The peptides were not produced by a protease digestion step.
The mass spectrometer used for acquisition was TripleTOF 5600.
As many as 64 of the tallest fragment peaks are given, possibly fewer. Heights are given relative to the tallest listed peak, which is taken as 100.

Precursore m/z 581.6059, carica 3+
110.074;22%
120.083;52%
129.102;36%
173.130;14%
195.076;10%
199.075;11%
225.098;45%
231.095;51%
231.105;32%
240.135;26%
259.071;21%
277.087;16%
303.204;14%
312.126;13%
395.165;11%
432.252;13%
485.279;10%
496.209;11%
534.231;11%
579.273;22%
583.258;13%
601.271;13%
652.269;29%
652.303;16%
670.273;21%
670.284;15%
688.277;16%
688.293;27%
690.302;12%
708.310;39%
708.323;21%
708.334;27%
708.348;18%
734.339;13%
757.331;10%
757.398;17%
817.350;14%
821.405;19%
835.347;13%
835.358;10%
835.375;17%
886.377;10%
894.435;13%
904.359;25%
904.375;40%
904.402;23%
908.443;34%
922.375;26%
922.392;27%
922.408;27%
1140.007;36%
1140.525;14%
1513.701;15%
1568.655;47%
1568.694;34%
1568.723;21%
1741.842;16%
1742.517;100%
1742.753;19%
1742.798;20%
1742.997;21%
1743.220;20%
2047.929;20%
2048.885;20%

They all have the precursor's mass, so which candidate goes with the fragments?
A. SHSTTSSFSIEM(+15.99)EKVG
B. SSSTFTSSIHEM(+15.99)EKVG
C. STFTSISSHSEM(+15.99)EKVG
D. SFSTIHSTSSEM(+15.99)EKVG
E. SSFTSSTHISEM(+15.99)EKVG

Select A (SHSTTSSFSIEM(+15.99)EKVG). Count of matched b and y ions: 12 for A, 6 for B, 5 for C, 5 for D and 8 for E.

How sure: very strong
Explained peaks: H immonium (110.074), F immonium (120.083), b2 (225.098), y3 (303.204), b3 (312.126), b4-H2O (395.165), y4 (432.252), b5-H2O (496.209), y5 (579.273), b6-H2O (583.258), b7-H2O (670.284), b7 (688.293), y6-H2O (690.302), y6 (708.323), b8-H2O (817.350), y7 (821.405), b8 (835.358), b9-H2O (904.375), y8 (908.443), b9 (922.392), b14 (1568.694), precursor (1742.798)